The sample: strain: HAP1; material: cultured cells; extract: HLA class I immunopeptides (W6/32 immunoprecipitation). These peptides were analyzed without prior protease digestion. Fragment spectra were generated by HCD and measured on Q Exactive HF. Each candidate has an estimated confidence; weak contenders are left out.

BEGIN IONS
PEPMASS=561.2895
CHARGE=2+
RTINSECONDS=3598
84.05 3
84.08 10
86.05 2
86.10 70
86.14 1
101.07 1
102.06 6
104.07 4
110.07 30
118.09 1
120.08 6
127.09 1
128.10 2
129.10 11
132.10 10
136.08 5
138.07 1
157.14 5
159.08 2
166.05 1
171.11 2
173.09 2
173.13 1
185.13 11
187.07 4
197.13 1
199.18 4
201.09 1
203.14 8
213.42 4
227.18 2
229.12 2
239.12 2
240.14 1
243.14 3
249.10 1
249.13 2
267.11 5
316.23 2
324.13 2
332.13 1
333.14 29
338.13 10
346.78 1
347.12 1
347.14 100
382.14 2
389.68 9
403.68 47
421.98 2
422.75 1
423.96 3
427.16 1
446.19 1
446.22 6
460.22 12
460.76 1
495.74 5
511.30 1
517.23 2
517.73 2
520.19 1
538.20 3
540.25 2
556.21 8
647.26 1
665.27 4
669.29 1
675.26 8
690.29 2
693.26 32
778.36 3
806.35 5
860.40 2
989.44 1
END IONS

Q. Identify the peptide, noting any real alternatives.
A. HEDSSHIIAL (99%)

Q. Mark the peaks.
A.
  347.14 b_6++
  86.10 immonium L/I
  403.68 b_7++
  693.26 b_6
  110.07 immonium H
  460.22 b_8++
  185.13 y_2-H2O
  338.13 b_6-H2O++
  132.10 y_1
  675.26 b_6-H2O
  556.21 b_5
  203.14 y_2
  102.06 immonium E
  806.35 b_7
  495.74 b_9++
  267.11 b_2
  665.27 a_6
  199.18 II-CO internal
  538.20 b_5-H2O
  778.36 a_7
  84.05 immonium E-H2O
  227.18 II internal
  239.12 a_2
  316.23 y_3
  382.14 b_3
  427.16 DSSH internal
  249.10 b_2-H2O

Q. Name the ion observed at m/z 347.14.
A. m/z 347.14 is identified as b_6++, representing the first 6 residues (HEDSSH), charge 2+.